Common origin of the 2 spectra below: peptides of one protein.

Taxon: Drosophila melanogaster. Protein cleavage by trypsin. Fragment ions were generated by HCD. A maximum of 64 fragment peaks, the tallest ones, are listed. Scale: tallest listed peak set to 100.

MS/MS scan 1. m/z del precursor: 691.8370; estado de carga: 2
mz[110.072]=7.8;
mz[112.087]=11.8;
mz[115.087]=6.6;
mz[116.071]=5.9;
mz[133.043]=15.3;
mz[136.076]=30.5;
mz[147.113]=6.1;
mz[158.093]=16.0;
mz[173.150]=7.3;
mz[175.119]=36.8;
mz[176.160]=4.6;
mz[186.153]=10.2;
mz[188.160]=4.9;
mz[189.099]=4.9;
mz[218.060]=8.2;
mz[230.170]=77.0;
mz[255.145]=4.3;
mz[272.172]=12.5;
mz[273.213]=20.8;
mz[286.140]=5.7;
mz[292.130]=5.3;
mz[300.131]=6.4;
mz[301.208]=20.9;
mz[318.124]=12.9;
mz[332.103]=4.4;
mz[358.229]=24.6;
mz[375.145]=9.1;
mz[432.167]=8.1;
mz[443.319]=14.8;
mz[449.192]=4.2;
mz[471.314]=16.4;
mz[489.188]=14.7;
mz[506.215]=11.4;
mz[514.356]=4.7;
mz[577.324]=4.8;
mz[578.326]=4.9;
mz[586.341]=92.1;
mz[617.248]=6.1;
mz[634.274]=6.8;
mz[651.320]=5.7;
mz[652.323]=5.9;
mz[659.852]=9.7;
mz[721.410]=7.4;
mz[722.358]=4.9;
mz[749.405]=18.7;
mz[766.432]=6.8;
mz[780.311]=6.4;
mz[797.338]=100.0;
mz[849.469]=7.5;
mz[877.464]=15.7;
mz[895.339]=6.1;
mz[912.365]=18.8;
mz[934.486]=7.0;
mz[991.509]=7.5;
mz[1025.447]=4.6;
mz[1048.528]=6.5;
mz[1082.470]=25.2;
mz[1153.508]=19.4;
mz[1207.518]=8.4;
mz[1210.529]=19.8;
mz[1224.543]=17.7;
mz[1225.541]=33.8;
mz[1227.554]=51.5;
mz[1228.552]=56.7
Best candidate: [TMT6plex]-AGIDYQGGGC[Carbamidomethyl]R
Conf.: 99%
Fragment matches:
ion	m/z
y1	175.119
y4	449.192
y5	506.215
y6	634.274
y7	797.338
y8	912.365
y9	1025.447
y10	1082.470
b1	301.208
b2	358.229
b3	471.314
b4	586.341
b5	749.405
b6	877.464
b7	934.486
b8	991.509
b9	1048.528
y1-NH3	158.093
y2-NH3	318.124
y3-NH3	375.145
y4-NH3	432.167
y5-NH3	489.188
y6-NH3	617.248
y7-NH3	780.311
y8-NH3	895.339
a1	273.213
a3	443.319
a5	721.410
a6	849.469
internal GC[Carbamidomethyl]	218.060
internal GID	286.140
internal YQ	292.130
internal QGGG	300.131
internal GGGC[Carbamidomethyl]	332.103
immonium R-NH3	112.087
immonium C(cam)	133.043
immonium Y	136.076
whole tag	230.170

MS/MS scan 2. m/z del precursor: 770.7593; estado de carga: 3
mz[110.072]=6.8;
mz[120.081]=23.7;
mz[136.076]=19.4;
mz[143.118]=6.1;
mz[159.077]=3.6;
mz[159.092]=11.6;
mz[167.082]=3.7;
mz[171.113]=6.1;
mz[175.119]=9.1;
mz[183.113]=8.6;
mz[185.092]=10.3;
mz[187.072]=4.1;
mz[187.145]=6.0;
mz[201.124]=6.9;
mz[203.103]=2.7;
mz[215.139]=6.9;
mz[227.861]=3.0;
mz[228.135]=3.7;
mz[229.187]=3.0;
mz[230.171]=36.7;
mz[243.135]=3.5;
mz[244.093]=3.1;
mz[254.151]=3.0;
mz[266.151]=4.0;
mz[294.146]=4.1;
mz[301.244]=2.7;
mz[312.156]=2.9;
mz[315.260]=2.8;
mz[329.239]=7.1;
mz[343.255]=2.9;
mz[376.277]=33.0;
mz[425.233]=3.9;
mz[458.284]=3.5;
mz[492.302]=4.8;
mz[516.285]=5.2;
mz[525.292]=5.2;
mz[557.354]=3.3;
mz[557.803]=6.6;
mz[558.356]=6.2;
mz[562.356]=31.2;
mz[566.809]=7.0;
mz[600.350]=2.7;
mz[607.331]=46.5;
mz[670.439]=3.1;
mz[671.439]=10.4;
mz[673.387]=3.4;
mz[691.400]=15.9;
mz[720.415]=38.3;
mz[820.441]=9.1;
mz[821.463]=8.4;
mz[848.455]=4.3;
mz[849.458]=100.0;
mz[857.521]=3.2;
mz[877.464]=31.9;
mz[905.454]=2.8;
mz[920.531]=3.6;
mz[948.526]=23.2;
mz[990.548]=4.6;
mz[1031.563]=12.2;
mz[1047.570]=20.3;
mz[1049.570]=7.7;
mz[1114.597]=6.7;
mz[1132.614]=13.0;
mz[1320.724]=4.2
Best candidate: [TMT6plex]-VYDIEVTTLGLGEEWK[TMT6plex]
Conf.: 99%
Fragment matches:
ion	m/z
y1	376.277
y2	562.356
y3	691.400
y4	820.441
y5	877.464
y6	990.548
y7	1047.570
b1	329.239
b2	492.302
b3	607.331
b4	720.415
b5	849.458
b6	948.526
b7	1049.570
b10	1320.724
y3-H2O	673.387
b7-H2O	1031.563
b8-H2O	1132.614
a1	301.244
a5	821.463
a6	920.531
internal LG-CO	143.118
internal GE-CO	159.077
internal LG	171.113
internal VT-H2O	183.113
internal TT-H2O	185.092
internal GE	187.072
internal TL-CO	187.145
internal VT	201.124
internal TT	203.103
internal TL	215.139
internal GLG	228.135
internal IE	243.135
immonium Y	136.076
immonium W	159.092
whole tag	230.171

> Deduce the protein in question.
Procollagen-lysine,2-oxoglutarate 5-dioxygenase (Plod, Q9VTH0).

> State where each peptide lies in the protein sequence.
VYDIEVTTLGLGEEWK (51-66), AGIDYQGGGCR (665-675).

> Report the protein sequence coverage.
Sequence coverage is 4% (27 of 721 residues).